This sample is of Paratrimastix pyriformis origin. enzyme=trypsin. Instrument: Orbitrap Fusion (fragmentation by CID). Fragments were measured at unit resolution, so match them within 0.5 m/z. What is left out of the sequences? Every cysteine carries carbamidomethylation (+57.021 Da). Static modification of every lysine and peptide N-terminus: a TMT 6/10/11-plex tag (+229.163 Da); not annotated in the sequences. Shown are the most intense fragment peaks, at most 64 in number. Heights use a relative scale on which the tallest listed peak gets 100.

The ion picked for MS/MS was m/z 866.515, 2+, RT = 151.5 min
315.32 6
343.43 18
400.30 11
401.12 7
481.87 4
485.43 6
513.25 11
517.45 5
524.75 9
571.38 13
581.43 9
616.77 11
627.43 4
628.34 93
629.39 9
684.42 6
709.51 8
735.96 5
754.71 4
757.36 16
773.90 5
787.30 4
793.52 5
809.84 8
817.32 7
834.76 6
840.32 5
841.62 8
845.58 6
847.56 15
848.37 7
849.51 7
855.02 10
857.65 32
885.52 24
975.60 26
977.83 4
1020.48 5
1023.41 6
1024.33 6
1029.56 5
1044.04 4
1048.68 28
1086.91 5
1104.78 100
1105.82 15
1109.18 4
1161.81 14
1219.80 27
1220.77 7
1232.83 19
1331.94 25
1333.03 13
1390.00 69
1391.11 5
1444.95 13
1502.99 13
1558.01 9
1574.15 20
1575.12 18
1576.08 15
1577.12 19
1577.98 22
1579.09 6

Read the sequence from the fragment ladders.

For the precursor at m/z 866.515 in charge state 2+, the neutral mass is 1731.015 Da.

y ions: C-terminus first, starting mass water plus a proton (19.018):
y? 571.38: +552.36 = residues not identified by this step
y? 684.42: +113.04 = L/I
y? 847.56: +163.14 = Y
y? 975.60: +128.04 = Q
y? 1104.78: +129.18 = E
y? 1219.80: +115.02 = D
y? 1390.00: +170.20 = a mass that would fit A + V, or G + L/I
Last y ion to whole peptide (MH+): 342.02 = L/I with the terminal +229.16

b ions read from the N-terminal end; the starting point is a proton (1.007):
b1 343.43: +342.42 = L/I with the terminal +229.16
b2 400.30: +56.87 = G
b3 513.25: +112.95 = L/I
b4 628.34: +115.09 = D
b5 757.36: +129.02 = E
b6 885.52: +128.16 = Q
b7 1048.68: +163.16 = Y
b8 1161.81: +113.13 = L/I
b9 1232.83: +71.02 = A
b10 1331.94: +99.11 = V
b11 1444.95: +113.01 = L/I
b12 1558.01: +113.06 = L/I
How far from the last b ion to MH+ minus water? 156.00 = R

Result: LGLDEQYIAVILR, 1731.013 Da (calculated). Telling L from I takes more than these masses.

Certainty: very strong
Identified fragments:
315.32 → a1
343.43 → b1
400.30 → b2
485.43 → a3
513.25 → b3
571.38 → y5
628.34 → b4
629.39 → b4+i
684.42 → y6
757.36 → b5
847.56 → y7
848.37 → y7+i
857.65 → precursor-H2O²⁺
885.52 → b6
975.60 → y8
1048.68 → b7
1086.91 → y9-H2O
1104.78 → y9
1105.82 → y9+i
1161.81 → b8
1219.80 → y10
1220.77 → y10+i
1232.83 → b9
1331.94 → b10
1390.00 → y12
1391.11 → y12+i
1444.95 → b11
1558.01 → b12